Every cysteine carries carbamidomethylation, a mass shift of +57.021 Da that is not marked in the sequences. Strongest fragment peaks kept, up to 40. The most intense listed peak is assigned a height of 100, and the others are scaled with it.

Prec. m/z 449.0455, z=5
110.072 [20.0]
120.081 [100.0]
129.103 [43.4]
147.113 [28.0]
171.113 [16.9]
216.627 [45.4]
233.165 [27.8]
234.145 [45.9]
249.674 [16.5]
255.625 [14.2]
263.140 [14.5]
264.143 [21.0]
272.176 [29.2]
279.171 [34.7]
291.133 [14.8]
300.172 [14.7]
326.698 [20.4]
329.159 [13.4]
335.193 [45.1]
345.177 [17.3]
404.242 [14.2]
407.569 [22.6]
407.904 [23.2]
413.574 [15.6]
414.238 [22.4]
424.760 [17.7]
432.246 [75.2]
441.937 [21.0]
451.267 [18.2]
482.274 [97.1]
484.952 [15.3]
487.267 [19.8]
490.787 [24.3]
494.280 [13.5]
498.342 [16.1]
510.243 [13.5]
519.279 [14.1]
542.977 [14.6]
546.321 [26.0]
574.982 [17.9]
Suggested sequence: RRPEIPVDKFIEAGNSPTSK [0.99]
Modified residues: none
Molecular formula: C98H161N29O31
Monoisotopic mass: 2240.1913 Da
Matched intensity: 60%
Cleavages seen: 12 of 19
Fragment ions:
ion	m/z
F immonium	120.081
y1-H2O	129.103
y1	147.113
y4(2+)	216.627
y2	234.145
b5(2+)	326.698
y3	335.193
b10(3+)	413.574
y4-H2O	414.238
b7(2+)	424.760
y4	432.246
b11(3+)	451.267
b8(2+)	482.274
b12(3+)	494.280
y5	519.279
b9(2+)	546.321
b15(3+)	574.982

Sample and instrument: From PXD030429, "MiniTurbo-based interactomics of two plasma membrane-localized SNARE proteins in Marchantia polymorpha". Sampled organism(s): Marchantia polymorpha. Peptides were produced with trypsin as the protease. Setup: Q Exactive, HCD.